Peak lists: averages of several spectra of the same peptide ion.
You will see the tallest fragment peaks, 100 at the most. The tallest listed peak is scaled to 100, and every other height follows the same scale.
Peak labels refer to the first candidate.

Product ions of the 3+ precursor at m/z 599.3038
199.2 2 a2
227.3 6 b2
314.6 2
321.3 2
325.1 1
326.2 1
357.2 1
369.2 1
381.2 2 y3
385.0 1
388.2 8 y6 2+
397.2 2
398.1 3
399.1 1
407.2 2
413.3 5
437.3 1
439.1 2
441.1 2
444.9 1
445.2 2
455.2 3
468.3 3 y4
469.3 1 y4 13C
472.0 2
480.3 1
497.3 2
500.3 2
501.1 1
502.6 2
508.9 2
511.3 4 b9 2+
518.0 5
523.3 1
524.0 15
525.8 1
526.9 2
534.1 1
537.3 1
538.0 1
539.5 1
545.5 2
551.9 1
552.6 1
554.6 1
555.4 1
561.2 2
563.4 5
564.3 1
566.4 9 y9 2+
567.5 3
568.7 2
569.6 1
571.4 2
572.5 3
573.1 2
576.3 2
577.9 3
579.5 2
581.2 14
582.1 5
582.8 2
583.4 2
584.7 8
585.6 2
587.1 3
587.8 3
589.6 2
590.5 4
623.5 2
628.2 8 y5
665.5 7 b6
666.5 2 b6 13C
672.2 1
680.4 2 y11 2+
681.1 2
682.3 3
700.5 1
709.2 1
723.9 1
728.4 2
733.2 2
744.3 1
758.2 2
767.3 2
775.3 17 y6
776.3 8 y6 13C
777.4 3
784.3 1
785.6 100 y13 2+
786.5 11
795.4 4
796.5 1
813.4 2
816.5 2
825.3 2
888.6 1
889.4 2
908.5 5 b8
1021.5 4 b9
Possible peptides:
#1 LLPLDIDQIFC(+57.02)SSM(+15.99)K (very high)
Elemental formula: C79H130N18O25S2
Explained intensity: 48%
Species: Schizosaccharomyces pombe
Stretches of unproven order: P3-L4, D5-I6, D7-Q8, S13-K15

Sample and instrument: The specimen is from Schizosaccharomyces pombe. Spectra were acquired by CID fragmentation. Fragment tolerance: 0.5 m/z.